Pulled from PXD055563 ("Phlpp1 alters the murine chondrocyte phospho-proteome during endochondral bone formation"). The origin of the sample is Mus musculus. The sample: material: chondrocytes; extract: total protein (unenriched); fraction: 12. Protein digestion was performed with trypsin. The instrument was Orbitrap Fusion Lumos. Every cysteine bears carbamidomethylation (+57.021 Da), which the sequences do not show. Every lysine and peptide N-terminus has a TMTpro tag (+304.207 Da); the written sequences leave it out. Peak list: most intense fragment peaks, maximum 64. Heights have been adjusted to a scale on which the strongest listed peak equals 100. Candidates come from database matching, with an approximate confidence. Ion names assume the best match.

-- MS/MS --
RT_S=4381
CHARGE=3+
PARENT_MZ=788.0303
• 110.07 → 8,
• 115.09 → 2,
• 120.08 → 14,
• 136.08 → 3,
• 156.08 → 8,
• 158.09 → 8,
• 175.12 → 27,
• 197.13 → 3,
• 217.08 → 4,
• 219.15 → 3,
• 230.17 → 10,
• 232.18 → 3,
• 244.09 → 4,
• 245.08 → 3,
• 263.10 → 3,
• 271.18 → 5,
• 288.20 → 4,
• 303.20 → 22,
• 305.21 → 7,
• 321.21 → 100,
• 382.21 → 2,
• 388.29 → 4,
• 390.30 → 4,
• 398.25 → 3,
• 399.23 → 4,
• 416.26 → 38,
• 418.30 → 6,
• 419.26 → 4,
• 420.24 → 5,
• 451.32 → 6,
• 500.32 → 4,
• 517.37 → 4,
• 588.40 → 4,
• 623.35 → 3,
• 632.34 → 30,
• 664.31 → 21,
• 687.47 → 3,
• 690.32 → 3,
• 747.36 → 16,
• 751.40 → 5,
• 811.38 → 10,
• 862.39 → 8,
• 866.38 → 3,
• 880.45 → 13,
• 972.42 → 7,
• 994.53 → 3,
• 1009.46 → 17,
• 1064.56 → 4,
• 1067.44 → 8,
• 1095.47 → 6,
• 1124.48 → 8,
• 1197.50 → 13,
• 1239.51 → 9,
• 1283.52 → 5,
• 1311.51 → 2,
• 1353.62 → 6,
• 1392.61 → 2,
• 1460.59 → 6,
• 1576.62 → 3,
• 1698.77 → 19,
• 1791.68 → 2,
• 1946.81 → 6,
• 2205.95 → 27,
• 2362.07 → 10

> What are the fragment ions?
175.12 (y1+ +R), 288.20 (y2+ +L), 416.26 (y3+ +Q), 632.34 (y5+ +TD), 747.36 (y6+ +D), 862.39 (y7+ +D), 1009.46 (y8+ +F), 1124.48 (y9+ +D), 1239.51 (y10+ +D), 1698.77 (y14+), 420.24 (b1+ +D), 664.31 (b3+ +ED), 811.38 (b4+ +F), 1353.62 (b9+), 1946.81 (b14+), 158.09 (y1-NH3+), 271.18 (y2-NH3+), 398.25 (y3-H2O+), 399.23 (y3-NH3+), 2362.07 (precursor+), 217.08 (DT internal), 244.09 (DQ internal), 245.08 (ED internal), 263.10 (DF internal), 120.08 (imm F), 305.21 (tag ion)

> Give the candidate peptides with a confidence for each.
DEDFVGRDDFDDTDQLR 99%

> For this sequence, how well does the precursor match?
Theory gives m/z 788.0300; the error is then +0.4 ppm.

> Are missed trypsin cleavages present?
Cleavage did not occur after R7; the total is 1.